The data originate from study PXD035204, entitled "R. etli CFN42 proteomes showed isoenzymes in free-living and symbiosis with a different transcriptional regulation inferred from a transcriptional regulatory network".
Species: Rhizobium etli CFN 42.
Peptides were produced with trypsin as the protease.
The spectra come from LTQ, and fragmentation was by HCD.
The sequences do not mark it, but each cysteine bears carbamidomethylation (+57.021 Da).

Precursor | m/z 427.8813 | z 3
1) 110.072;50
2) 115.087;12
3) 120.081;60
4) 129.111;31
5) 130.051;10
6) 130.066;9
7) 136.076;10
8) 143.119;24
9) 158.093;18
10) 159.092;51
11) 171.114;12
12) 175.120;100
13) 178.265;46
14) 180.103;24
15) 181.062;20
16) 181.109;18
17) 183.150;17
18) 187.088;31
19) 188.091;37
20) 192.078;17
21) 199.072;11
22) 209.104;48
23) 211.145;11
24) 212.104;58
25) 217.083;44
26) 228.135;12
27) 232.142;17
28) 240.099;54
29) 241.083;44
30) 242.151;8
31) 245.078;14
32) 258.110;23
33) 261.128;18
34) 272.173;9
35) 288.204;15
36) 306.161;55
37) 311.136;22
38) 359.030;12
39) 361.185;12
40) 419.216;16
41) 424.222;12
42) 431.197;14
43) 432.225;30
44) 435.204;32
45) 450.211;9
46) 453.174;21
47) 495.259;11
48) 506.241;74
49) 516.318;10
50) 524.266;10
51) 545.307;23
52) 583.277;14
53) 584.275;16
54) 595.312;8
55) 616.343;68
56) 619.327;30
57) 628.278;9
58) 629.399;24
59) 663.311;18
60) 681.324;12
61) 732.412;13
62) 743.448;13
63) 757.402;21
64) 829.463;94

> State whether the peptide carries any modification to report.
No, there is none to report.

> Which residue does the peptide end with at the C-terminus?
It is arginine (R).

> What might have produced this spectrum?
DEAHPLLAEMR
Certainty: secure
Alternative assignments: none in contention

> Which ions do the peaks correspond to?
y1 = 175.120 | y2 = 306.161 | y3 = 435.204 | y4 = 506.241 | y5 = 619.327 | y6 = 732.412 | y7 = 829.463 | b2 = 245.078 | b4 = 453.174 | b6 = 663.311 | b8(2+) = 424.222 | y1-17 = 158.093 | a2 = 217.083 | Imm-H = 110.072

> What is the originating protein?
Probable transcriptional regulator protein, MarR family (RHE_CH03358, Q2K4W5), residues 95 to 105.

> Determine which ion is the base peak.
Peak at m/z 175.120, assigned y1: the last residue (R), charge 1+.